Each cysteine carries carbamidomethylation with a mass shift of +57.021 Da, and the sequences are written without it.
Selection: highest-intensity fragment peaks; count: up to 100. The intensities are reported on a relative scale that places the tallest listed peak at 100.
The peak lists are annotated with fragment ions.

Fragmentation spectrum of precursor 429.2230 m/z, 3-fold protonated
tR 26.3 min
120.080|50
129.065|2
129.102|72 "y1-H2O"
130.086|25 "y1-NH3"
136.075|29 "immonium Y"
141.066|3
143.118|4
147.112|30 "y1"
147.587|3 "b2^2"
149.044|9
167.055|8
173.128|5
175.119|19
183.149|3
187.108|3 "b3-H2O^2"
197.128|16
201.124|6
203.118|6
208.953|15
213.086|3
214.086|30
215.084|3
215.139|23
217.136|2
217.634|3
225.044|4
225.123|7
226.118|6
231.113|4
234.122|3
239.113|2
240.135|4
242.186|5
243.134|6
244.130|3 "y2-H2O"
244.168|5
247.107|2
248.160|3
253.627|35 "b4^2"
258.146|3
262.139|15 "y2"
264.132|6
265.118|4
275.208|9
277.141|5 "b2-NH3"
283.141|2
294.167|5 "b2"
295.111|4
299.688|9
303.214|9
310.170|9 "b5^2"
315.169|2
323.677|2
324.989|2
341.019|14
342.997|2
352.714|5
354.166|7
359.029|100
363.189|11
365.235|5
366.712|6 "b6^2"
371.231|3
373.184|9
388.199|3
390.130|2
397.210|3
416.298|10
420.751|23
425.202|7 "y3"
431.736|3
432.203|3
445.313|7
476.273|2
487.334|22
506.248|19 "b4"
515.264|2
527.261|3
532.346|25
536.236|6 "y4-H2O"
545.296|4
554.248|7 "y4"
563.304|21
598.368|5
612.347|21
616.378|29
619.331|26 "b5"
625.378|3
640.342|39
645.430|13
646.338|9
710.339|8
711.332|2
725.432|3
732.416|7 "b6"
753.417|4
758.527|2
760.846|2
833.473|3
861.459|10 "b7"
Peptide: HRPDLIEYDK
Confidence in the match: 0.99
Modifications: none
Molecular formula: C57H88N16O18
Theoretical neutral mass: 1284.6463 Da
Precursor mass error: +0.7 ppm
Intensity explained: 30%
Bonds covered: 7 of 9
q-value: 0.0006
Order not fixed by the main ion series: H1-R2, P3-D4

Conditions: Experimental condition: organism: Dichocoenia stokesii; material: coral nubbin (tissue with skeleton). For digestion, trypsin was used. Source instrument: Orbitrap Fusion Lumos.